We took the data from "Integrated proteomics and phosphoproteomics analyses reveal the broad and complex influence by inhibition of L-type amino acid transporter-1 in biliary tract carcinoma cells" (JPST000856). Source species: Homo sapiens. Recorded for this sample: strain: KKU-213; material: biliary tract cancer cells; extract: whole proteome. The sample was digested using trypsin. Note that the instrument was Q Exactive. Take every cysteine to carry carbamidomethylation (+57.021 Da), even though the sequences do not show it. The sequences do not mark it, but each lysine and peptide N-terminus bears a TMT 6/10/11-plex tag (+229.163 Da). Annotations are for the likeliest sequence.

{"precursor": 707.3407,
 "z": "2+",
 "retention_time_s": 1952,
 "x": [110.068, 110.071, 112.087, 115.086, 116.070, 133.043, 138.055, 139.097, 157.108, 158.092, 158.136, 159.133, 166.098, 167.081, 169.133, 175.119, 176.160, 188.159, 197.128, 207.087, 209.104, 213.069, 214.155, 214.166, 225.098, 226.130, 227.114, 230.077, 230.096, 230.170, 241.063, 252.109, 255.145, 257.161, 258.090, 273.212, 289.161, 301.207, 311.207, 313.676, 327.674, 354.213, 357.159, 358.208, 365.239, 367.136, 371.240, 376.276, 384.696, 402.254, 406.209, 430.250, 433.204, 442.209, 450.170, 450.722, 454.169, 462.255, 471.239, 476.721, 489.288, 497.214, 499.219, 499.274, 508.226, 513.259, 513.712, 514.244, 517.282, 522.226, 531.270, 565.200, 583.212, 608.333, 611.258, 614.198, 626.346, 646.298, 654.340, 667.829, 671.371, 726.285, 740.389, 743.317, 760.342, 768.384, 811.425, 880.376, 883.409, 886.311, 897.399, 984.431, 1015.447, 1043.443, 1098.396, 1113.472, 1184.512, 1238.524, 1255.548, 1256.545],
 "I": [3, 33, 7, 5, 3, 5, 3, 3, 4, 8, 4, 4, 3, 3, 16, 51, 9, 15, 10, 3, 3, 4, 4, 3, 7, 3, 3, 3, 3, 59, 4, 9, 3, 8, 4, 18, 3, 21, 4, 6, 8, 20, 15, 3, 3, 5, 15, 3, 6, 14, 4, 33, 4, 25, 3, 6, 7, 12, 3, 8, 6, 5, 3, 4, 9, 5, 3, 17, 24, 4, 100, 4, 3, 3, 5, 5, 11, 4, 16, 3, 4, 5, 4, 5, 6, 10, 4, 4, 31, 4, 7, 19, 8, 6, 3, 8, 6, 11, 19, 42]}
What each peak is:
imm(H)	110.071
imm(R-NH3)	112.087
imm(C(cam))	133.043
y1-H2O+	157.108
y1-NH3+	158.092
internal-PV-CO	169.133
y1+	175.119
internal-PV	197.128
internal-SH-H2O	207.087
internal-SH	225.098
internal-ND	230.077
internal-CP-CO	230.096
cleaved tag	230.170
internal-HN	252.109
y2-NH3+	257.161
internal-CP	258.090
a1+	273.212
b1+	301.207
y3-NH3+	354.213
internal-CPV	357.159
internal-HND	367.136
y3+	371.240
b5++	384.696
a2+	402.254
b2+	430.250
b6-H2O++	433.204
b6++	442.209
internal-SHND	454.169
a3+	489.288
b3-H2O+	499.274
y4-H2O+	513.259
b7-NH3++	513.712
y4-NH3+	514.244
b3+	517.282
b7++	522.226
y4+	531.270
a4+	626.346
y5+	646.298
b4+	654.340
a5+	740.389
y6-NH3+	743.317
y6+	760.342
b5+	768.384
y7-NH3+	880.376
b6+	883.409
y7+	897.399
y8+	984.431
a7+	1015.447
b7+	1043.443
y9+	1113.472
Shortlist: {"AESHNDCPVR": "99%"}
Modified residues: only the fixed ones | Formula: C54[13C]4H93N18[15N]O20S | Bond coverage: 8 of 9 | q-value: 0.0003 | Organism: Homo sapiens